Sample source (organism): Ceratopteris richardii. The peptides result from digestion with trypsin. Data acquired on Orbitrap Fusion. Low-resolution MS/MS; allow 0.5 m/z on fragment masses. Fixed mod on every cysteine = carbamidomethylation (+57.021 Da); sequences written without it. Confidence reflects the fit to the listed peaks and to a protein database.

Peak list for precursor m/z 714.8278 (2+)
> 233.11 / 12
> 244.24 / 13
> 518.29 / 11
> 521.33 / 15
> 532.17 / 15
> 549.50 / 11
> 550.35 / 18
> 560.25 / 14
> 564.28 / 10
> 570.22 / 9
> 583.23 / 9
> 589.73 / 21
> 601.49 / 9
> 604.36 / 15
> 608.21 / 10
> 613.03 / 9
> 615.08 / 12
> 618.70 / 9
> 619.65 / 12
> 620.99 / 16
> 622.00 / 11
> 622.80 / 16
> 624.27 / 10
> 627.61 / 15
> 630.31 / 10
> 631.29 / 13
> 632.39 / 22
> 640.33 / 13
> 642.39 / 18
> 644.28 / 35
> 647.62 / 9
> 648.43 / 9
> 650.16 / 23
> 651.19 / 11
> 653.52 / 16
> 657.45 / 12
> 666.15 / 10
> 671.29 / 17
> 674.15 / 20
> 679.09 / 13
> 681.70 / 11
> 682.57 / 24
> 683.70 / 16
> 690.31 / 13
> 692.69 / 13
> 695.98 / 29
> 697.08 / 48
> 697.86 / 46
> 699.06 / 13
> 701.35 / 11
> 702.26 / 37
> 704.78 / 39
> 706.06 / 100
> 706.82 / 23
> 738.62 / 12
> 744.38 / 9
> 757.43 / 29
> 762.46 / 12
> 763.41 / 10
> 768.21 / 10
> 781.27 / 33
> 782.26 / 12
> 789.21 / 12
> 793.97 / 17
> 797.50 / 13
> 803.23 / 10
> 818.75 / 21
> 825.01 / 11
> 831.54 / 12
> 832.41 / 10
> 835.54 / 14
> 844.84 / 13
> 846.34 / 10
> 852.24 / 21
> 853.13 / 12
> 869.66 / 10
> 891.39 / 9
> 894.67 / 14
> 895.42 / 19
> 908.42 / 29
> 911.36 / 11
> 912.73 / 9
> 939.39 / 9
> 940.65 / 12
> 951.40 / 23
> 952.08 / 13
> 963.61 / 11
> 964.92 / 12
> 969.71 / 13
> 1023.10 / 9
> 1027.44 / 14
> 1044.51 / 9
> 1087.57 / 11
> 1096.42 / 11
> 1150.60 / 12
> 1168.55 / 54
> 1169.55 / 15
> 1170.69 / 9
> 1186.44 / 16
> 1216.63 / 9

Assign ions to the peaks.
521.33: y4
650.16: y5
781.27: y6
852.24: y7
939.39: y8
1168.55: y10
908.42: b8
560.25: b5-17
233.11: a2
706.06: p-18^2
651.19: y5+i
782.26: y6+i
853.13: y7+i
1169.55: y10+i

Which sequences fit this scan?
LFDNSAMENLM(+15.99)K (99%)

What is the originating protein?
N-acyl-aliphatic-L-amino acid amidohydrolase (KP509_15G005100, A0A8T2T0R0), residues 230 to 241.

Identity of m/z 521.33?
Ion y4 is the peak at m/z 521.33: the last 4 residues (NLMK), charge 1+.

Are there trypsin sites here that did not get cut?
There are none.

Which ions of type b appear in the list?
b8.